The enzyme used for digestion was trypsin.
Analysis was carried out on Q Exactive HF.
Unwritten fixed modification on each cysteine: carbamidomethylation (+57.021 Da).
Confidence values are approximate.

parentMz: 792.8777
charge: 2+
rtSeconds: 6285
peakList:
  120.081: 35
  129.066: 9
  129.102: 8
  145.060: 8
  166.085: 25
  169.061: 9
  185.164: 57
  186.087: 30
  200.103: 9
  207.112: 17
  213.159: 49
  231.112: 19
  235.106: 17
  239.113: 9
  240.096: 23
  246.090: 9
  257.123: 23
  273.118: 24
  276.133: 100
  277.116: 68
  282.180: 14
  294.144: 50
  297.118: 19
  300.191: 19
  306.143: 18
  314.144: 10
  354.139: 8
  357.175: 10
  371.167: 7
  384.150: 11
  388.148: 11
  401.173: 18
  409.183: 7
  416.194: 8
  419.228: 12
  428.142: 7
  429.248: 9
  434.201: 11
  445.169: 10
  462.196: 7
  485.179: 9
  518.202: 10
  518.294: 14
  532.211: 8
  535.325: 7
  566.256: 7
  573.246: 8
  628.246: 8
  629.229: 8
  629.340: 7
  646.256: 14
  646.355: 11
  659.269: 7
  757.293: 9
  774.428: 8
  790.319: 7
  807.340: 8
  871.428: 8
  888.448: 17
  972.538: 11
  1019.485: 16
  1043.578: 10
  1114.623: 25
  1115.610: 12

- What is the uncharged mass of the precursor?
  From (m/z − 1.00728) × 2 we get 1583.741 Da.

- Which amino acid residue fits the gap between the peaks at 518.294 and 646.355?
  Between the peaks lies a gap of 128.061, matching glutamine (Q), for which the residue mass is 128.059.

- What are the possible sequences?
    LVSFAQQNMSGQQF - 0.99

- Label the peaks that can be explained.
  - y1, 166.085
- y2, 294.144
- y5, 566.256
- b2, 213.159
- b3, 300.191
- b5, 518.294
- b6, 646.355
- b8, 888.448
- b9, 1019.485
- y2-H2O, 276.133
- y2-NH3, 277.116
- y4-NH3, 462.196
- b3-H2O, 282.180
- b4-H2O, 429.248
- b8-NH3, 871.428
- a2, 185.164
- int. SGQ, 273.118
- int. SFA, 306.143
- int. GQQ, 314.144
- int. QQN, 371.167
- int. SGQQ, 401.173
- int. SFAQ, 434.201
- imm(F), 120.081